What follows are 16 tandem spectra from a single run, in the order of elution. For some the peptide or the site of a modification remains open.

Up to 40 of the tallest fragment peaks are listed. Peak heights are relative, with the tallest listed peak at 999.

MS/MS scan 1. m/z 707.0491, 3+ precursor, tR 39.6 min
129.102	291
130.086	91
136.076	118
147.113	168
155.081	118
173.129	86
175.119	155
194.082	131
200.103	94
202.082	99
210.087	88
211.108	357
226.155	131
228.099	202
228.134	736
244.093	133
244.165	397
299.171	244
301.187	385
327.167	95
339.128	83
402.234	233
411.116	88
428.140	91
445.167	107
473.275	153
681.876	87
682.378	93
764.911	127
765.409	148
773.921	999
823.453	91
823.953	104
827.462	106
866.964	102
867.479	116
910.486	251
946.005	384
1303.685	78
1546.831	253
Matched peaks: 147.113 -> y1 +K, 244.165 -> y2 +P, 301.187 -> y3 +G, 402.234 -> y4 +T, 473.275 -> y5 +A, 827.462 -> y9, 681.876 -> y13^2+, 1546.831 -> y15 +PS, 773.921 -> y15^2+, 823.453 -> y16^2+ +V, 866.964 -> y17^2+ +S, 910.486 -> y18^2+ +S, 946.005 -> y19^2+ +A, 228.134 -> b2 +VQ, 299.171 -> b3 +A, 129.102 -> y1-H2O, 130.086 -> y1-NH3, 226.155 -> y2-H2O, 765.409 -> y15-NH3^2+, 211.108 -> b2-NH3, 155.081 -> int(GP), 200.103 -> int(QA), 327.167 -> int(ATGP), 682.378 -> y13^2+ M+1, 823.953 -> y16^2+ M+1
Peptide: VQASSVPSHLERPSAVATGPK isolated at M+1 (confidence 99%)
Monoisotopic mass: 2117.1229 Da
Bonds covered: 12 of 20
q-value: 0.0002

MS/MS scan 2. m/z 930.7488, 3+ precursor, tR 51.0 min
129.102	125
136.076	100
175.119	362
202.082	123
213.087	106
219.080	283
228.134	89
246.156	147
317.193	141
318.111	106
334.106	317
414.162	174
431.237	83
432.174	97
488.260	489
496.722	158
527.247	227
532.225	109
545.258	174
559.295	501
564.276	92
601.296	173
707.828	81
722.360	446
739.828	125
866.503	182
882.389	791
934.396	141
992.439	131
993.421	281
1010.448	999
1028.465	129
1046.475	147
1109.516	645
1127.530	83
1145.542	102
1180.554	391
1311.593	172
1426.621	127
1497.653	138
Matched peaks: 175.119 -> y1 +R, 246.156 -> y2 +A, 317.193 -> y3 +A, 431.237 -> y4 +N, 488.260 -> y5 +G, 559.295 -> y6 +A, 722.360 -> y7 +Y, 882.389 -> y8 +C(+57.02), 1010.448 -> y9 +Q, 1109.516 -> y10 +V, 1180.554 -> y11 +A, 1311.593 -> y12 +M, 1426.621 -> y13 +D, 1497.653 -> y14 +A, 432.174 -> b4, 545.258 -> b5 +I, 1046.475 -> b10, 1145.542 -> b11 +V, 739.828 -> b14^2+ +M(+15.99)AD, 993.421 -> y9-NH3, 213.087 -> b2-H2O, 414.162 -> b4-H2O, 527.247 -> b5-H2O, 1028.465 -> b10-H2O, 1127.530 -> b11-H2O, 202.082 -> int(SN), 219.080 -> int(M(+15.99)A), 228.134 -> int(NI), 318.111 -> int(ADM), 334.106 -> int(M(+15.99)AD), 136.076 -> Y immonium
Peptide: ETSNIKDGSNVM(+15.99)ADMAVQC(+57.02)YAGNAAR isolated at M+1 (confidence 99%)
Monoisotopic mass: 2788.2215 Da
Bonds covered: 18 of 25
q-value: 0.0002

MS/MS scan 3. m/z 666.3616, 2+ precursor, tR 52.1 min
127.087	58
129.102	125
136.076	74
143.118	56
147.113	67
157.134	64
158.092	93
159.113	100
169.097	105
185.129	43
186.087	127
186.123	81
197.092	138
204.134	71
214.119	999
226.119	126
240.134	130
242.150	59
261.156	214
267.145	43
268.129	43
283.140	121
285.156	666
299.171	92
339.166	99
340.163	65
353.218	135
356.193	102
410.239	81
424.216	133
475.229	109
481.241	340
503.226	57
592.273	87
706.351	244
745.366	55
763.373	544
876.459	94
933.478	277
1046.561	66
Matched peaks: 147.113 -> y1 +K, 204.134 -> y2 +G, 261.156 -> y3 +G, 424.216 -> y4 +Y, 481.241 -> y5 +G, 706.351 -> y7 +PQ, 763.373 -> y8 +G, 876.459 -> y9 +I, 933.478 -> y10 +G, 1046.561 -> y11 +L, 214.119 -> b2 +VN, 285.156 -> b3 +A, 129.102 -> y1-H2O, 592.273 -> y6-NH3, 197.092 -> b2-NH3, 267.145 -> b3-H2O, 268.129 -> b3-NH3, 186.123 -> a2, 157.134 -> int(AL-CO), 158.092 -> int(NA-CO), 185.129 -> int(AL), 186.087 -> int(NA), 226.119 -> int(PQ), 242.150 -> int(ALG), 283.140 -> int(GPQ), 299.171 -> int(NAL), 340.163 -> int(GPQG), 356.193 -> int(NALG), 503.226 -> int(PQGYG), 136.076 -> Y immonium
Peptide: VNALGIGPQGYGGK isolated at M+1 (confidence 99%)
Monoisotopic mass: 1329.7041 Da
Bonds covered: 11 of 13
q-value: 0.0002

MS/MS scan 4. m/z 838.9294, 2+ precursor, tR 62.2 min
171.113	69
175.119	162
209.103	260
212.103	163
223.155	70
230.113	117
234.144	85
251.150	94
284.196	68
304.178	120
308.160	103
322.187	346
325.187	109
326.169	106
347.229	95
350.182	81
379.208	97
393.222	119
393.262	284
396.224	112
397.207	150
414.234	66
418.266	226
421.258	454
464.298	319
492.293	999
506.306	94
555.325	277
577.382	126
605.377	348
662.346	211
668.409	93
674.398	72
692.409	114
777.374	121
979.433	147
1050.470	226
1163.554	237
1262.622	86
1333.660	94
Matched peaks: 175.119 -> y1 +R, 662.346 -> y6, 777.374 -> y7 +D, 979.433 -> y9 +SD, 1050.470 -> y10 +A, 1163.554 -> y11 +L, 1262.622 -> y12 +V, 1333.660 -> y13 +A, 230.113 -> b2 +QT, 414.234 -> b4 +IA, 212.103 -> b2-H2O, 325.187 -> b3-H2O, 326.169 -> b3-NH3, 396.224 -> b4-H2O, 397.207 -> b4-NH3, 284.196 -> int(IAV)
Peptide: QTIAVLASDDSSALER isolated at M+1 (confidence 99%)
Monoisotopic mass: 1674.8424 Da
Bonds covered: 9 of 15
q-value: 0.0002

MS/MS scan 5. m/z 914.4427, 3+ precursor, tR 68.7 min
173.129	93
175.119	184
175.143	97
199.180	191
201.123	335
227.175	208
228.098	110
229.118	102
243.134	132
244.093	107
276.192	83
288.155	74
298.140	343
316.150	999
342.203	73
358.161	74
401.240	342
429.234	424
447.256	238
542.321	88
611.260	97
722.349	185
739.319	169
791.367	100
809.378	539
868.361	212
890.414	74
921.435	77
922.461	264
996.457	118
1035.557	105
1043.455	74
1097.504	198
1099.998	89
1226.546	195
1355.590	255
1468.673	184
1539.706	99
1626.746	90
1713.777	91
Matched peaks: 175.119 -> y1 +R, 611.260 -> y4 +C(+57.02)FE, 739.319 -> y5 +Q, 868.361 -> y6 +E, 996.457 -> y7 +K, 1097.504 -> y8 +T, 1226.546 -> y9 +E, 1355.590 -> y10 +E, 1468.673 -> y11 +L, 1539.706 -> y12 +A, 1626.746 -> y13 +S, 1713.777 -> y14 +S, 1043.455 -> y17^2+ +EDQ, 1099.998 -> y18^2+ +L, 201.123 -> b2 +IS, 316.150 -> b3 +D, 429.234 -> b4 +I, 542.321 -> b5 +I, 298.140 -> b3-H2O, 173.129 -> a2, 288.155 -> a3, 401.240 -> a4, 199.180 -> int(II-CO), 227.175 -> int(II), 229.118 -> int(DI), 243.134 -> int(LE), 244.093 -> int(DQ), 342.203 -> int(DII), 358.161 -> int(LED)
Peptide: ISDIILEDQSSALEETKEQC(+57.02)FER isolated at M+1 (confidence 99%)
Monoisotopic mass: 2739.2909 Da
Bonds covered: 17 of 22
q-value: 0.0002

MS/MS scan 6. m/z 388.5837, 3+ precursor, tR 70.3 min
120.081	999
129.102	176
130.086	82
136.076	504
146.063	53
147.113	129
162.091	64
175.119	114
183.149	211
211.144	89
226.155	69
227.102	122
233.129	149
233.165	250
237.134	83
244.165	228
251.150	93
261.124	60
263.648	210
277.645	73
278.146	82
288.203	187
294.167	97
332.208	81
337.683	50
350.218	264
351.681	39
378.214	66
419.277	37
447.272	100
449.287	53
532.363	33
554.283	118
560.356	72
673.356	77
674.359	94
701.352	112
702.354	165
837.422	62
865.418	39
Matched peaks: 147.113 -> y1 +K, 244.165 -> y2 +P, 129.102 -> y1-H2O, 130.086 -> y1-NH3, 226.155 -> y2-H2O, 233.165 -> a2, 350.218 -> int(IVH), 447.272 -> int(PIVH), 449.287 -> int(VHLV), 560.356 -> int(PIVHL), 120.081 -> F immonium
Peptide: FLPIVHLVPK isolated at M+1 (confidence 50%)

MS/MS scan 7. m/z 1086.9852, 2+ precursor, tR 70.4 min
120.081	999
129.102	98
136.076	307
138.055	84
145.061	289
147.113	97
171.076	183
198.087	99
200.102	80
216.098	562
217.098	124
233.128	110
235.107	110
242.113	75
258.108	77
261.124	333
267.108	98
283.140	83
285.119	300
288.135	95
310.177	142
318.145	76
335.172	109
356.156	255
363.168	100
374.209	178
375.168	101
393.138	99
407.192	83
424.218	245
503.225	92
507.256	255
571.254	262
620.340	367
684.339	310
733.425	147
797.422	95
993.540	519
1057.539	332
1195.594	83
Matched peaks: 147.113 -> y1 +K, 310.177 -> y2 +Y, 424.218 -> y3 +N, 571.254 -> y4 +M(+15.99), 684.339 -> y5 +L, 797.422 -> y6 +I, 1057.539 -> y8 +PY, 145.061 -> b2 +SG, 216.098 -> b3 +A, 363.168 -> b4 +F, 129.102 -> y1-H2O, 407.192 -> y3-NH3, 507.256 -> y4-CH4SO, 620.340 -> y5-CH4SO, 733.425 -> y6-CH4SO, 993.540 -> y8-CH4SO, 1195.594 -> y10-CH4SO, 198.087 -> b3-H2O, 503.225 -> b6-H2O, 335.172 -> a4, 217.098 -> int(FS-H2O), 233.128 -> int(PY-CO), 235.107 -> int(FS), 261.124 -> int(PY), 374.209 -> int(PYI), 375.168 -> int(LM(+15.99)N), 393.138 -> int(GGYD), 120.081 -> F immonium, 136.076 -> Y immonium
Peptide: SGAFSAGGYDSDPYILM(+15.99)NYK isolated at M+1 (confidence 99%)
Monoisotopic mass: 2170.9517 Da
Bonds covered: 10 of 19
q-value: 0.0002

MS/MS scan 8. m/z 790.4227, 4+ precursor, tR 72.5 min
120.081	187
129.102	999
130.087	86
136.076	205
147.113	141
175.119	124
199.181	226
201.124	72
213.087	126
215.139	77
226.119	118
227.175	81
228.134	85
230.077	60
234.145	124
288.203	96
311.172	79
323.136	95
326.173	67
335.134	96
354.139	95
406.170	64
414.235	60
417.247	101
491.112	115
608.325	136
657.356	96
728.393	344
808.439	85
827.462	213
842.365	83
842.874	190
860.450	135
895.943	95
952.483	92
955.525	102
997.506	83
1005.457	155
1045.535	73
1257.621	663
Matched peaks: 175.119 -> y1 +R, 288.203 -> y2 +L, 417.247 -> y3 +E, 860.450 -> y8, 997.506 -> y9 +H, 1257.621 -> y11 +PY, 895.943 -> y16^2+, 952.483 -> y17^2+ +L, 1045.535 -> y19^2+ +SV, 657.356 -> b6, 728.393 -> b7 +A, 827.462 -> b8 +V, 414.235 -> b8^2+, 955.525 -> b9 +Q, 120.081 -> b2-H2O^2+, 311.172 -> b3-NH3, 201.124 -> int(LS), 215.139 -> int(TL), 228.134 -> int(VQ), 335.134 -> int(GYN), 406.170 -> int(GYNA), 136.076 -> Y immonium
Peptide: KQADTLAVQLSVLGYNAKPYHAGLSDELR isolated at M+1 (confidence 90%)
Monoisotopic mass: 3156.6568 Da
Bonds covered: 13 of 28
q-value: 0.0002

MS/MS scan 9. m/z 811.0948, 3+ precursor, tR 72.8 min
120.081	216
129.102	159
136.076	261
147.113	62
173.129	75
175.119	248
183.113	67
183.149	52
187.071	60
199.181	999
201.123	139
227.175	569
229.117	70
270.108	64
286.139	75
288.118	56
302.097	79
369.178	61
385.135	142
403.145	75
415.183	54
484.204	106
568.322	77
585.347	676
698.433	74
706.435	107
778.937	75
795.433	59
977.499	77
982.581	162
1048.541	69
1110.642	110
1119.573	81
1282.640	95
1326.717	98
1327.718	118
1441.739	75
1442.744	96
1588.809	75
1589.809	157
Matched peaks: 175.119 -> y1 +R, 585.347 -> y5, 698.433 -> y6 +I, 982.581 -> y9 +GIN, 1110.642 -> y10 +Q, 1326.717 -> y12 +SE, 1441.739 -> y13 +D, 1588.809 -> y14 +F, 227.175 -> b2 +II, 568.322 -> y5-NH3, 1119.573 -> b21-NH3^2+, 199.181 -> a2, 173.129 -> int(TV-CO), 183.113 -> int(TV-H2O), 187.071 -> int(GE), 201.123 -> int(TV), 229.117 -> int(ID), 270.108 -> int(GET-H2O), 286.139 -> int(IDG), 288.118 -> int(GET), 302.097 -> int(DGE), 403.145 -> int(DGET), 415.183 -> int(IDGE), 120.081 -> F immonium, 1327.718 -> y12 M+1, 1442.744 -> y13 M+1, 1589.809 -> y14 M+1
Peptide: IIIDGETVFDSEQGINIPANKR isolated at M+2 (confidence 90%)
Monoisotopic mass: 2428.2598 Da
Bonds covered: 9 of 21
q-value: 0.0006

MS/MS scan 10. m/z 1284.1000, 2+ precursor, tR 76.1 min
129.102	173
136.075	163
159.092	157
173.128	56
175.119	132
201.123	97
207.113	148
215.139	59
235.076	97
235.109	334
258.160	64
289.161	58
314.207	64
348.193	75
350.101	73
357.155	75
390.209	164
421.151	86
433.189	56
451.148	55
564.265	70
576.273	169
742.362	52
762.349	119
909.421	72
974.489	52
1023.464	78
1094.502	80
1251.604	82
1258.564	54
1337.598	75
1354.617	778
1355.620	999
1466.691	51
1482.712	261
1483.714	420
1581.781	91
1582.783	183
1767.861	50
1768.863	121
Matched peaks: 175.119 -> y1 +R, 289.161 -> y2 +N, 390.209 -> y3 +T, 576.273 -> y5 +GE, 762.349 -> y6 +W, 909.421 -> y7 +F, 1023.464 -> y8 +N, 1094.502 -> y9 +A, 1354.617 -> y11 +PY, 1482.712 -> y12 +K, 1581.781 -> y13 +V, 1767.861 -> y14 +W, 235.109 -> b2 +YA, 348.193 -> b3 +L, 564.265 -> b5 +TD, 1337.598 -> y11-NH3, 207.113 -> a2, 215.139 -> int(LT), 235.076 -> int(SM(+15.99)), 350.101 -> int(DSM(+15.99)), 421.151 -> int(SM(+15.99)W), 433.189 -> int(M(+15.99)WV), 451.148 -> int(TDSM(+15.99)), 136.075 -> Y immonium, 159.092 -> W immonium, 1355.620 -> y11 M+1, 1483.714 -> y12 M+1, 1582.783 -> y13 M+1, 1768.863 -> y14 M+1
Peptide: YALTDSM(+15.99)WVKPYANFWGETNR isolated at M+2 (confidence 98%)
Monoisotopic mass: 2564.1794 Da
Bonds covered: 15 of 20
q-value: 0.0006

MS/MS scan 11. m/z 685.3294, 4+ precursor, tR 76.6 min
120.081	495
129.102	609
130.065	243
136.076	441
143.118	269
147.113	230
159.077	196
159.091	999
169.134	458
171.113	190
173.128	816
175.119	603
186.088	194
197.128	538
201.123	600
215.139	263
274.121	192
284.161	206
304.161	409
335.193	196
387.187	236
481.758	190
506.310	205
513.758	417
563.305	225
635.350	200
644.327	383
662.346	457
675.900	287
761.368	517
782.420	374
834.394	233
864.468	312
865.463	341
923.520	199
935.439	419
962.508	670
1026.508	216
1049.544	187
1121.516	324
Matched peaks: 175.119 -> y1 +R, 304.161 -> y2 +E, 662.346 -> y5 +TKE, 834.394 -> y7 +GD, 935.439 -> y8 +T, 1121.516 -> y9 +W, 201.123 -> b2 +IS, 173.128 -> a2, 387.187 -> int(KEE), 136.076 -> Y immonium, 159.091 -> W immonium
Peptide: ISLTGLDWPVM(+15.99)YSHWTGDTKEER isolated at M+1 (confidence 80%) or ISLTGLDW(+15.99)PVMYSHWTGDTKEER isolated at M+1 (confidence 10%)

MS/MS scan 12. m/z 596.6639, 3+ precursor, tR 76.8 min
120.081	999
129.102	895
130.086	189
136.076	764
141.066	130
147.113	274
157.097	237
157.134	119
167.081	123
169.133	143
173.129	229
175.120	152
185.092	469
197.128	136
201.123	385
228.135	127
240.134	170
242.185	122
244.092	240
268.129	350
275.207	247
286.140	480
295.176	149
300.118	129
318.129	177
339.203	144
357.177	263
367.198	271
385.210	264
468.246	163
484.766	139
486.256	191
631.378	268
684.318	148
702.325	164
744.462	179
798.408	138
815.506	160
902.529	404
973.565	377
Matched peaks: 147.113 -> y1 +K, 275.207 -> y2 +K, 631.378 -> y5 +NEL, 744.462 -> y6 +I, 815.506 -> y7 +A, 902.529 -> y8 +S, 973.565 -> y9 +A, 185.092 -> b2 +(+26.02)-TG, 286.140 -> b3 +T, 385.210 -> b4 +V, 486.256 -> b5 +T, 702.325 -> b7 +TD, 129.102 -> y1-H2O, 130.086 -> y1-NH3, 167.081 -> b2-H2O, 268.129 -> b3-H2O, 367.198 -> b4-H2O, 468.246 -> b5-H2O, 684.318 -> b7-H2O, 157.097 -> a2, 173.129 -> int(TV-CO), 201.123 -> int(TV), 228.135 -> int(IN), 242.185 -> int(LK), 244.092 -> int(NE), 300.118 -> int(TTD-H2O), 318.129 -> int(TTD), 357.177 -> int(INE)
Peptide: (+26.02)-TGTVTTDIASAINELKK (confidence 90%)
Monoisotopic mass: 1786.9676 Da
Bonds covered: 12 of 16
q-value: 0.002

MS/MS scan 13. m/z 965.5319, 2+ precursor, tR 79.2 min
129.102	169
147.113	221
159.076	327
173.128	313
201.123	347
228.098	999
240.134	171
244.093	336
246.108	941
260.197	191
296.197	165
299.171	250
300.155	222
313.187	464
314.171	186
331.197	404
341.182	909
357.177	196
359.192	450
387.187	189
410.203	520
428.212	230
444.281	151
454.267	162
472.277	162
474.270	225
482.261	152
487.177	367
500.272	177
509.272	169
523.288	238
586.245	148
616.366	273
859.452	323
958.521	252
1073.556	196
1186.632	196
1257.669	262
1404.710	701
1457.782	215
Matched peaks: 147.113 -> y1 +K, 260.197 -> y2 +I, 616.366 -> y5 +NEI, 859.452 -> y7 +NE, 958.521 -> y8 +V, 1186.632 -> y10 +DI, 1257.669 -> y11 +A, 1457.782 -> y13 +SL, 159.076 -> b2 +TG, 246.108 -> b3 +S, 359.192 -> b4 +I, 472.277 -> b5 +I, 129.102 -> y1-H2O, 228.098 -> b3-H2O, 341.182 -> b4-H2O, 454.267 -> b5-H2O, 331.197 -> a4, 444.281 -> a5, 173.128 -> int(SI-CO), 201.123 -> int(SI), 244.093 -> int(NE), 300.155 -> int(LAD), 357.177 -> int(NEI), 387.187 -> int(SLAD), 487.177 -> int(NENE)
Peptide: TGSIISLADIVNENEIIK isolated at M+1 (confidence 99%)
Monoisotopic mass: 1928.0466 Da
Bonds covered: 11 of 17
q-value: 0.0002

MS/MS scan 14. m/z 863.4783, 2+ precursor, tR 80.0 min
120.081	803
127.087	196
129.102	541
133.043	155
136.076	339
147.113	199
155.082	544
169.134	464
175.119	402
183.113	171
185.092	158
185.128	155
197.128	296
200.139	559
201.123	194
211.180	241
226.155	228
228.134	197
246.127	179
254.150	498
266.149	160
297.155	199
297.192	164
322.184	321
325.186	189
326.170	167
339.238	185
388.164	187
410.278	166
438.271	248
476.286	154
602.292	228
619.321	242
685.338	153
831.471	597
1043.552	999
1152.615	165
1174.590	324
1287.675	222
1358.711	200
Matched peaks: 175.119 -> y1 +R, 322.184 -> y2 +F, 619.321 -> y5 +PAE, 831.471 -> y7 +IV, 1043.552 -> y9 +PD, 1174.590 -> y10 +M, 1287.675 -> y11 +L, 1358.711 -> y12 +A, 155.082 -> b2 +GP, 254.150 -> b3 +V, 438.271 -> b5 +IA, 602.292 -> y5-NH3, 127.087 -> a2, 226.155 -> a3, 410.278 -> a5, 169.134 -> int(PV-CO), 185.128 -> int(IA), 197.128 -> int(PV), 326.170 -> int(PDI), 120.081 -> F immonium
Peptide: GPVIALMPDIVPAEFR isolated at M+1 (confidence 99%)
Monoisotopic mass: 1723.9331 Da
Bonds covered: 10 of 15
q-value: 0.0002

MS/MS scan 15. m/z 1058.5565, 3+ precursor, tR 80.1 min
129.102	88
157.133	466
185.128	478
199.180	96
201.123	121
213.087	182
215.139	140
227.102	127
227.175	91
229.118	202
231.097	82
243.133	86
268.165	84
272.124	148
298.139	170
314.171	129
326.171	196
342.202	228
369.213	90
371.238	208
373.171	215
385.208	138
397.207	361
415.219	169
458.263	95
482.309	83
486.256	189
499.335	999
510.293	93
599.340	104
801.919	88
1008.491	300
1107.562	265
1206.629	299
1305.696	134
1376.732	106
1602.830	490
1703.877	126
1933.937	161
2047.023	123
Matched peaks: 499.335 -> y4, 1008.491 -> y8, 1107.562 -> y9 +V, 1206.629 -> y10 +V, 1305.696 -> y11 +V, 1376.732 -> y12 +A, 1602.830 -> y14 +PE, 801.919 -> y14^2+, 1703.877 -> y15 +T, 1933.937 -> y17 +DD, 2047.023 -> y18 +I, 185.128 -> b2 +AL, 314.171 -> b3 +E, 415.219 -> b4 +T, 129.102 -> y1-H2O, 482.309 -> y4-NH3, 397.207 -> b4-H2O, 510.293 -> b5-H2O, 157.133 -> a2, 199.180 -> int(II-CO), 201.123 -> int(DI-CO), 213.087 -> int(DP), 215.139 -> int(TL), 227.102 -> int(PE), 227.175 -> int(II), 229.118 -> int(DI), 231.097 -> int(ET), 243.133 -> int(LE), 272.124 -> int(GVD), 298.139 -> int(PEA), 342.202 -> int(DII), 373.171 -> int(TGVD), 385.208 -> int(GVDI)
Peptide: ALETLTGVDIIIDDTPEAVVVSC(+57.02)FDPVRK isolated at M+1 (confidence 90%)
Monoisotopic mass: 3171.6373 Da
Bonds covered: 13 of 28
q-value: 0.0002

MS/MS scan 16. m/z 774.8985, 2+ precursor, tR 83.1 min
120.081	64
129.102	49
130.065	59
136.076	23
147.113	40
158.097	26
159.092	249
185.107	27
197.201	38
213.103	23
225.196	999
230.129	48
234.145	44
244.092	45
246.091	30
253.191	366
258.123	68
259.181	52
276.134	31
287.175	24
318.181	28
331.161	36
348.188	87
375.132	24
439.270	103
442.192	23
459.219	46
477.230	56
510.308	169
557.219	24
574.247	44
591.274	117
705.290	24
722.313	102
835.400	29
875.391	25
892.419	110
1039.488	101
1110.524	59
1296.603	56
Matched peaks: 147.113 -> y1 +K, 234.145 -> y2 +S, 348.188 -> y3 +N, 477.230 -> y4 +E, 591.274 -> y5 +N, 722.313 -> y6 +M, 835.400 -> y7 +L, 892.419 -> y8 +G, 1039.488 -> y9 +F, 1110.524 -> y10 +A, 1296.603 -> y11 +W, 253.191 -> b2 +(+26.02)-LI, 439.270 -> b3 +W, 510.308 -> b4 +A, 129.102 -> y1-H2O, 331.161 -> y3-NH3, 459.219 -> y4-H2O, 574.247 -> y5-NH3, 705.290 -> y6-NH3, 875.391 -> y8-NH3, 225.196 -> a2, 230.129 -> int(WA-CO), 244.092 -> int(NE), 246.091 -> int(MN), 258.123 -> int(WA), 276.134 -> int(AFG), 318.181 -> int(FGL), 375.132 -> int(MNE), 120.081 -> F immonium, 159.092 -> W immonium
Peptide: (+26.02)-LIWAFGLMNENSK (confidence 90%)
Monoisotopic mass: 1547.7806 Da
Bonds covered: 11 of 12
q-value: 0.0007

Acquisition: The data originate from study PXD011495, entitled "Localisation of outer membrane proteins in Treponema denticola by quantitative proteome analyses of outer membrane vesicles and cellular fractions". The biological material was derived from Treponema denticola ATCC 35405. SDS-PAGE for 6 min, in-gel trypsin digestion, Orbitrap (Q Exactive) LC-MS/MS, label-free quantification with MaxQuant. Sample details: strain: ATCC 35405. Protein cleavage by trypsin. The peptides were measured on Q Exactive.